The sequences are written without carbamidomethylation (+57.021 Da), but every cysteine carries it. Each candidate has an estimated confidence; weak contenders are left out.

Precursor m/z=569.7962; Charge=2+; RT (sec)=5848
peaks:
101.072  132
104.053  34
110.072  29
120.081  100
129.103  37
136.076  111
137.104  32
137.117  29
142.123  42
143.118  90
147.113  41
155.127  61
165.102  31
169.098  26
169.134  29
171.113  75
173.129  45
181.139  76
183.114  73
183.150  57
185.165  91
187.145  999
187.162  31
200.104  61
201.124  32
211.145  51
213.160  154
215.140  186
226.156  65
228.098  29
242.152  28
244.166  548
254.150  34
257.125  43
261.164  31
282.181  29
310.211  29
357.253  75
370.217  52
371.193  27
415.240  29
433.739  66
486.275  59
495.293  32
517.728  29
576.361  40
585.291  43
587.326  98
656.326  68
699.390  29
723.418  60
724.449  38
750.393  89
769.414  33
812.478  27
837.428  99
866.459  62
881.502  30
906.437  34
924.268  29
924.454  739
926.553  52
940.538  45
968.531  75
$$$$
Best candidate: TISSYTAFSR(+6.02)
Match probability: 0.99
Close rivals: none in contention
Elemental formula: C44[13C]6H77N13O17 | Calculated mass: 1137.5762 Da | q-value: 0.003 | Source protein: Pre-mRNA-processing-splicing factor 8 (PRPF8, Q6P2Q9) | Protein's organism: Homo sapiens | Neutral mass: 1137.578 Da
Matched peaks: 181.139 = y1, 415.240 = y3, 486.275 = y4, 587.326 = y5, 750.393 = y6, 837.428 = y7, 924.454 = y8, 215.140 = b2, 906.437 = y8-18, 371.193 = b4-18, 187.145 = a2, 173.129 = int(IS-28), 183.114 = int(IS-18), 201.124 = int(IS), 120.081 = F immonium, 136.076 = Y immonium

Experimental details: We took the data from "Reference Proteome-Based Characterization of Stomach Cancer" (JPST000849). The material is from Homo sapiens. The sample: strain: SNU-5; material: cells; health: stomach cancer; fraction: fraction 7. The digesting enzyme was trypsin. The mass spectrometer used was Q Exactive, with HCD as the fragmentation method.